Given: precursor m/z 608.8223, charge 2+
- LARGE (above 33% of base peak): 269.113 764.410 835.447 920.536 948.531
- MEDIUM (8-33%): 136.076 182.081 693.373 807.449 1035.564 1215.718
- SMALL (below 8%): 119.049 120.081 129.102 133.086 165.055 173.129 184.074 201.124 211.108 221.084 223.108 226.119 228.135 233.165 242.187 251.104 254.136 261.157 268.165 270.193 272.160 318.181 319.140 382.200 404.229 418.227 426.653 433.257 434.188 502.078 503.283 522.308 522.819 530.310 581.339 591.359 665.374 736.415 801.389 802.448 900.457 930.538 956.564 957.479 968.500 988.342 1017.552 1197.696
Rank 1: RIYPYAAISY (confidence 99%)
Elemental formula: C59H85N13O15
Calculated mass: 1215.6288 Da
Precursor error: +1.0 ppm
Explained intensity: 79%
Cleavages seen: 8 of 9
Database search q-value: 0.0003
Species: Homo sapiens
Neutral mass: 1215.630 Da
Residues the ladder does not order: R1-I2
Fragment assignments:
b7	835.447
b8	948.531
b6	764.410
a8	920.536
y2	269.113
b9	1035.564
y1	182.081
b5	693.373
a7	807.449
immonium Y	136.076
b3	433.257
a6	736.415
int. IS	201.124
b9-H2O	1017.552
b7²⁺	418.227
int. IS-CO	173.129
y2-H2O	251.104
a5	665.374
b4	530.310
b2	270.193
int. AIS	272.160
y3	382.200

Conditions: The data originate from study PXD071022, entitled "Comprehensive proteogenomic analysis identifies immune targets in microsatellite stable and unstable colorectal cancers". Sample: Homo sapiens. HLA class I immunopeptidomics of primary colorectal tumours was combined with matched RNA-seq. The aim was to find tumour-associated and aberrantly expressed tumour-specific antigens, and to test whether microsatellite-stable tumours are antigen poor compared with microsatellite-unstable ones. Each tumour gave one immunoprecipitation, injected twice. Conditions of this sample: material: primary tumor tissue (colon); clinical group: colorectal adenocarcinoma; extract: HLA class I peptides (W6/32 immunoprecipitation). The spectra come from peptides that were not subjected to protease digestion. Measurements were performed with Orbitrap Ascend as the instrument.